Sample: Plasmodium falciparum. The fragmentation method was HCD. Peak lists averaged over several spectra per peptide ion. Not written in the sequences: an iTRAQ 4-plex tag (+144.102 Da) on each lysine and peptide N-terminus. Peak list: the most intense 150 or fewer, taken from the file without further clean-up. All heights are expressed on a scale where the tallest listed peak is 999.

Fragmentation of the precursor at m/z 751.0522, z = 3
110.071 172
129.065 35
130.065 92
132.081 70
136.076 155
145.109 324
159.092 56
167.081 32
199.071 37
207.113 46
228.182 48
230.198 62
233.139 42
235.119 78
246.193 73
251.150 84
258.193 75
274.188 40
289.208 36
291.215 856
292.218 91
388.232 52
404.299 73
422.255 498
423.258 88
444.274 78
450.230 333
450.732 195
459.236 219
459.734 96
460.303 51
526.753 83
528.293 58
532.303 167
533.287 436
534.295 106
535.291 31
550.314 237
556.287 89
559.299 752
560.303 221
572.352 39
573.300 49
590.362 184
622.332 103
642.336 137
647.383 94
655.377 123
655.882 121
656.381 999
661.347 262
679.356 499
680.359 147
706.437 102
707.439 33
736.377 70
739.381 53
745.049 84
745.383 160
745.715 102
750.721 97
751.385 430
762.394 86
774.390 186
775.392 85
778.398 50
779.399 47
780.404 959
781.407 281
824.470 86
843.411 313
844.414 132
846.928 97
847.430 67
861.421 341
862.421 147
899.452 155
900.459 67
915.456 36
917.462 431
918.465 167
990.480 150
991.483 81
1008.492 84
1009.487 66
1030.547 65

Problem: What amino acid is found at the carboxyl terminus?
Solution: That is lysine (K).

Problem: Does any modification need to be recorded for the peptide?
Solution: None to report.

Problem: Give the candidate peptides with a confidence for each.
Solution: IWDTNSFVNLHTEQMK 99%

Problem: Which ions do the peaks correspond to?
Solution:
110.071,imm. H
145.109,whole tag
159.092,imm. W
230.198,a1
251.150,int LH
258.193,b1
274.188,y1-NH3
291.215,y1
292.218,y1 isotope
422.255,y2
423.258,y2 isotope
444.274,b2
450.230,y6-H2O++
450.732,y6-H2O++ isotope
459.236,y6++
459.734,y6++ isotope
532.303,y3-H2O
533.287,y3-NH3
534.295,y3-NH3 isotope
535.291,y3-NH3 2nd isotope
550.314,y3
559.299,b3
560.303,b3 isotope
622.332,y9++
642.336,b4-H2O
661.347,y4-H2O
679.356,y4
680.359,y4 isotope
736.377,b11++
739.381,y11++
745.049,p-H2O+++
745.383,p-NH3+++
745.715,p-NH3+++ isotope
762.394,y5-H2O
774.390,b5
775.392,b5 isotope
780.404,y5
781.407,y5 isotope
843.411,b6-H2O
844.414,b6-H2O isotope
846.928,y13++
847.430,y13++ isotope
861.421,b6
862.421,b6 isotope
899.452,y6-H2O
900.459,y6-H2O isotope
915.456,b14++
917.462,y6
918.465,y6 isotope
990.480,b7-H2O
991.483,b7-H2O isotope
1008.492,b7
1009.487,b7 isotope
1030.547,y7

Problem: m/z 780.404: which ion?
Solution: The peak at m/z 780.404 is y5: the last 5 residues (TEQMK), charge 1+.

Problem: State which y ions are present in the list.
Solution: y1, y2, y3, y4, y5, y6, y7, y9, y11 and y13.